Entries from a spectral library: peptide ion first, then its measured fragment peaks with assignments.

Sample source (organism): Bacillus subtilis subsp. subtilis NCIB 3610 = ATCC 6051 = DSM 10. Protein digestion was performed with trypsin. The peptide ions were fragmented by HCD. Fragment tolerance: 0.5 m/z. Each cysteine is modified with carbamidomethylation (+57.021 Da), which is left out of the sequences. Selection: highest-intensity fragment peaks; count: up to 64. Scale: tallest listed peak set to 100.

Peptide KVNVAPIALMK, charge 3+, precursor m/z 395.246
201.2	11	?
211.1	18	?
213.2	22	?
214.2	14	?
216.1	11	?
228.2	8	b2
234.1	52	?
235.1	18	?
256.6	10	b5++
263.1	10	?
265.8	16	?
274.3	7	?
276.2	8	?
278.2	26	y2
279.1	10	?
282.1	75	?
283.0	11	?
294.3	11	?
296.2	66	b6-H2O++
297.1	10	?
298.2	12	?
300.2	10	?
313.2	12	?
324.1	14	b3-H2O
325.1	14	b3-NH3
329.3	10	?
333.2	8	?
336.9	31	y6++
342.2	27	b3
343.1	8	?
347.3	55	?
348.2	10	?
350.2	12	?
357.1	9	?
367.2	23	?
377.1	17	?
391.2	20	y3
413.2	37	?
414.2	8	?
423.2	7	b4-H2O
424.3	23	?
428.2	8	?
441.2	100	b4
442.2	20	b4 iso1
446.2	31	?
447.1	9	?
456.2	14	?
462.2	47	y4
463.1	12	y4 iso1
476.1	12	?
478.3	28	?
484.3	12	?
512.3	34	b5
513.2	9	b5 iso1
526.3	11	?
575.2	33	y5
576.2	10	y5 iso1
577.2	25	?
609.2	11	?
620.2	11	?
672.3	87	y6
673.4	21	y6 iso1
676.3	10	?
738.3	10	?
P(correct): 99%

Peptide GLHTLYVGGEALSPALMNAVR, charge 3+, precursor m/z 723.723
201.1	10	?
205.1	11	b4++
226.2	26	?
244.1	24	?
245.1	10	?
256.1	9	y2-H2O
258.1	13	?
261.2	8	?
272.3	8	?
276.1	17	?
308.1	8	b3
318.1	45	?
339.2	8	?
345.1	9	y3
374.1	8	?
407.2	29	?
409.4	12	?
436.5	66	y8++
449.2	9	?
459.2	17	y4
465.1	8	?
479.6	8	y9++
500.4	10	?
504.1	11	?
514.3	20	b10++
520.2	14	?
522.2	15	b5
527.2	11	?
550.1	15	?
578.2	16	?
590.2	26	y5
591.2	14	?
637.4	12	?
645.9	57	?
685.3	13	b6
703.3	25	y6
704.2	11	y6 iso1
706.2	13	?
707.1	12	?
774.3	26	y7
775.3	14	y7 iso1
784.3	18	b7
785.3	15	?
841.3	8	b8
842.3	8	?
871.4	100	y8
872.4	68	y8 iso1
873.6	22	?
898.3	9	b9
899.4	8	?
952.3	9	?
953.4	8	?
958.4	42	y9
959.4	33	y9 iso1
960.5	11	?
973.4	10	?
1027.5	12	b10
1028.4	15	?
1065.4	11	?
1066.5	9	?
1071.5	13	y10
1098.4	23	b11
1099.4	23	?
1100.3	11	?
P(correct): 99%

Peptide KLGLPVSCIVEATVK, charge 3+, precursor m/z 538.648
207.2	18	?
213.2	18	?
214.1	17	?
223.1	33	?
229.2	32	?
235.1	24	?
246.1	21	y2
249.1	25	?
251.2	23	?
255.4	26	?
260.2	37	?
277.1	30	?
304.1	28	?
305.0	23	?
311.1	30	?
320.1	17	?
327.2	43	?
328.1	24	?
339.2	21	?
348.2	22	b7++
356.9	27	?
375.2	20	?
376.3	18	?
383.1	19	?
393.1	32	?
401.1	18	?
412.2	68	b4
413.2	21	b4 iso1
418.3	27	y4
423.2	58	?
424.2	22	?
425.2	25	?
426.2	37	?
440.0	33	?
452.6	27	?
460.3	18	y8++
509.3	29	b5
511.2	28	?
521.2	34	?
522.1	28	?
528.2	20	?
530.5	37	?
536.2	76	?
547.3	47	y5
548.2	19	y5 iso1
556.1	47	?
557.3	21	?
573.3	21	?
602.3	20	?
608.2	37	b6
609.2	18	b6 iso1
635.2	32	?
646.3	100	y6
647.3	37	y6 iso1
653.1	19	?
749.3	30	?
759.3	40	y7
760.3	18	y7 iso1
777.4	30	?
846.4	20	?
855.3	24	b8
856.4	19	?
863.4	56	?
864.4	27	?
P(correct): 99%

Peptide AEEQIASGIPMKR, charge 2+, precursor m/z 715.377
201.1	30	b2
214.2	5	?
229.1	3	?
240.1	19	?
241.1	10	?
242.1	4	?
243.2	3	?
258.1	29	?
259.1	6	?
269.2	3	?
286.2	6	y2-NH3
296.2	3	?
303.2	3	y2
312.1	3	b3-H2O
325.3	3	?
329.2	3	?
330.2	19	b3
347.2	13	?
353.1	6	?
357.2	9	?
369.2	7	?
371.1	4	?
372.2	3	?
387.1	6	?
397.1	4	?
415.2	3	?
424.2	3	?
425.2	3	?
430.2	4	?
440.0	5	b4-H2O
458.1	23	b4
459.1	3	b4 iso1
471.2	3	?
482.2	3	?
486.7	3	?
500.1	3	?
514.2	15	y4-NH3
526.2	4	?
529.1	3	?
531.2	52	y4
532.2	9	y4 iso1
541.8	5	?
542.5	4	?
543.2	6	a5
550.9	3	?
571.2	9	b5
597.9	3	?
606.5	3	?
615.1	5	?
644.3	6	y5
697.3	3	?
701.3	26	y6
702.3	7	y6 iso1
771.2	3	?
788.4	54	y7
789.5	9	y7 iso1
841.4	3	y8-H2O
842.4	5	y8-NH3
859.4	100	y8
860.5	29	y8 iso1
972.5	37	y9
973.6	12	y9 iso1
1100.6	8	y10
1101.5	3	y10 iso1
P(correct): 99%